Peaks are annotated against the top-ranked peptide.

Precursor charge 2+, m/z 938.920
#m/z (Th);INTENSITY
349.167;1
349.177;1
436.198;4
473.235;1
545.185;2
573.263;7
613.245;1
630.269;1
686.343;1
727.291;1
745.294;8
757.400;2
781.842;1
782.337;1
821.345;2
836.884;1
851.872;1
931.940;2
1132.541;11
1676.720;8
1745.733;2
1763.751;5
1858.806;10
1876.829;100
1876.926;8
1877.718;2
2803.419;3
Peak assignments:
y3: 349.167
y4: 436.198
y5: 573.263
y6: 686.343
y10: 1132.541
y14++: 781.842
y15: 1676.720
y16: 1763.751
b6: 630.269
b7: 745.294
y16-H2O: 1745.733
b6-NH3: 613.245
b7-H2O: 727.291
parent: 1876.829
y14++ isotope: 782.337
Candidates, best first:
#1 ISNGEEDPFMAIHSDSK, 99%
Modified residues: none
Explained intensity: 81%
Bond coverage: 9 of 16
From protein: Alpha-amylase (LOC113115701, A0A6P6R2C1)
Position in protein: 510-526
Neutral mass: 1875.825 Da

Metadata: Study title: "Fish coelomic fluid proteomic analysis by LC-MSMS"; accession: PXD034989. Enzymatic digestion was performed using trypsin. Acquisition was done on timsTOF Pro.